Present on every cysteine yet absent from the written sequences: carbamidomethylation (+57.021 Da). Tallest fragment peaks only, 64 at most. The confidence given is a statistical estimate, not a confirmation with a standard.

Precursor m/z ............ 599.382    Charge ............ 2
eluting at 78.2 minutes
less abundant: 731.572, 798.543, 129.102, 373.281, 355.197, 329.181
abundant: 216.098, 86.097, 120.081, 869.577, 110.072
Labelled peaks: 373.281 y3, 798.543 y7, 869.577 y8, 216.098 b2, 329.181 b3, 129.102 y1-H2O, 86.097 immonium L/I
Rank 1: TNLANVVLLLK
Probability: 90%
Other contenders: n/a
Modifications: none
Elemental formula: C55H100N14O15
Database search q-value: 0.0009
Order not fixed by the main ion series: T1-N2, N5-L8, L9-K11

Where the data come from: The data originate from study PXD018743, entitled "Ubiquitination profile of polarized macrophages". Species of origin: Mus musculus. Conditions of this sample: material: macrophages; treatment: vehicle (PBS); extract: K-ε-GG ubiquitin remnant peptide enrichment. The digestion used trypsin. Precursors were fragmented using HCD; instrument: Q Exactive.